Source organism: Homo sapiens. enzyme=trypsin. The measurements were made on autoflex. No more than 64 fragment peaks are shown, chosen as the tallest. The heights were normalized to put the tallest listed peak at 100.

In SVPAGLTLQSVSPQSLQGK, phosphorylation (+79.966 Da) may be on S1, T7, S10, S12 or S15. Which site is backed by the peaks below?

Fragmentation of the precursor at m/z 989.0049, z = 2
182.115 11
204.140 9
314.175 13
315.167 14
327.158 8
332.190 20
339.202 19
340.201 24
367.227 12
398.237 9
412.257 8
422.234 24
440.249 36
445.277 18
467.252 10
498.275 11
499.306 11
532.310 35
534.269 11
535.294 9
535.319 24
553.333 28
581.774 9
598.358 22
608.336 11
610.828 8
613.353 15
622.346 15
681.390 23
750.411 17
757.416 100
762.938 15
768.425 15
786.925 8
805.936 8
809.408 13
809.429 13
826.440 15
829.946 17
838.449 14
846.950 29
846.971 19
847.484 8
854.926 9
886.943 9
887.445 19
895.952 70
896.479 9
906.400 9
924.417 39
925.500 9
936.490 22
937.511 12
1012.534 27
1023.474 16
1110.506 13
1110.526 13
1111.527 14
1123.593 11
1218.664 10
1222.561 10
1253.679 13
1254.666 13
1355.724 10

The evidence from y8 at 924.417 and y9 at 1023.474 fits S12 and not S10. What is seen for y5 at 532.310 and y7 at 757.416 fits S12 and does not fit S15. Putting the modification on S12 matches y8 at 924.417, y9 at 1023.474 and y10 at 1110.526; putting it on T7 does not. Modification site S12, peptide SVPAGLTLQSVS(+79.97)PQSLQGK.

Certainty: 0.99
Labelled peaks:
* 332.190 = y3
* 445.277 = y4
* 532.310 = y5
* 757.416 = y7
* 924.417 = y8
* 1023.474 = y9
* 1110.526 = y10
* 895.952 = y17^2
* 315.167 = y3-17
* 826.440 = y8-98
* 906.400 = y8-18
* 925.500 = y9-98
* 1012.534 = y10-98
* 1253.679 = y12-98
* 846.971 = y17-98^2
* 886.943 = y17-18^2
* 887.445 = y17-17^2
* 936.490 = y18-18^2
* 608.336 = b7-18
* 937.511 = b10-17
* 339.202 = int PAGL
* 440.249 = int PAGLT
* 553.333 = int PAGLTL
* 1111.527 = y10+i